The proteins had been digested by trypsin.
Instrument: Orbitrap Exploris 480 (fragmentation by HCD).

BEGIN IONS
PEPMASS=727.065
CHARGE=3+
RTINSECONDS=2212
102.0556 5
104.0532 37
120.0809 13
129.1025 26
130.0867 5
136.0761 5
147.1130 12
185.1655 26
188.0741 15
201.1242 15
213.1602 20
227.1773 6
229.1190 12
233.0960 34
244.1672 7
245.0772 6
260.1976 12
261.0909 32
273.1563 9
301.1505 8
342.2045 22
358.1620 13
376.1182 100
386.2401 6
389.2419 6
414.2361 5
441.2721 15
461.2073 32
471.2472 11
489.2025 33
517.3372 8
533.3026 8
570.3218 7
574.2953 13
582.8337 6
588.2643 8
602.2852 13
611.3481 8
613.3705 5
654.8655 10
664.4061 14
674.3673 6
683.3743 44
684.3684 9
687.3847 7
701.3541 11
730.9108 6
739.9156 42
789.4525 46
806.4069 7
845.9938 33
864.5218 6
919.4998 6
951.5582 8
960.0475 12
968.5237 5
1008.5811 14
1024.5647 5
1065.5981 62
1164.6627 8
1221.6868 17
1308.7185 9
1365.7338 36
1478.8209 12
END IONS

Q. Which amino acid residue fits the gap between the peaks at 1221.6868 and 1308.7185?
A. Between the peaks lies a gap of 87.0317, matching serine (S), for which the residue mass is 87.0320.

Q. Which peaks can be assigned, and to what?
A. {"102.0556": "imm(E)", "104.0532": "imm(M)", "120.0809": "imm(F)", "129.1025": "y1-H2O+", "130.0867": "y1-NH3+", "147.1130": "y1+", "185.1655": "internal-IV-CO", "201.1242": "internal-TV", "213.1602": "internal-IV", "227.1773": "internal-II", "229.1190": "internal-DI", "233.0960": "a2+", "245.0772": "internal-ED", "260.1976": "y2+", "261.0909": "b2+", "301.1505": "internal-GSGV", "342.2045": "internal-DII", "358.1620": "internal-EDI", "376.1182": "b3+", "389.2419": "y3+", "441.2721": "internal-DIIV", "461.2073": "a4+", "471.2472": "internal-EDII", "489.2025": "b4+", "517.3372": "y4+", "533.3026": "y10++", "574.2953": "a5+", "582.8337": "y11++", "602.2852": "b5+", "611.3481": "y12++", "654.8655": "y13++", "664.4061": "y5+", "674.3673": "y14-H2O++", "683.3743": "y14++", "701.3541": "b6+", "730.9108": "y15-H2O++", "739.9156": "y15++", "789.4525": "y16++", "845.9938": "y17++", "864.5218": "y7+", "951.5582": "y8+", "960.0475": "y19++", "1008.5811": "y9+", "1024.5647": "y20++", "1065.5981": "y10+", "1164.6627": "y11+", "1221.6868": "y12+", "1308.7185": "y13+", "1365.7338": "y14+", "1478.8209": "y15+"}

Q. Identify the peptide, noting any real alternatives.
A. MEDIIVIGSGVGGSTVFKELK
Certainty: confident

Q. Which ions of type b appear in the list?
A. b2, b3, b4, b5 and b6.

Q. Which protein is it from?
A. Conserved hypothetical archaeal protein (MMP0409, Q6M062, Methanococcus maripaludis), residues 1 to 21.

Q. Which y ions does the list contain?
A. y1, y2, y3, y4, y5, y7, y8, y9, y10, y11, y12, y13, y14, y15, y16, y17, y19 and y20.

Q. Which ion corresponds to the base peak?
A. m/z 376.1182, ion b3+, the first 3 residues (MED), charge 1+.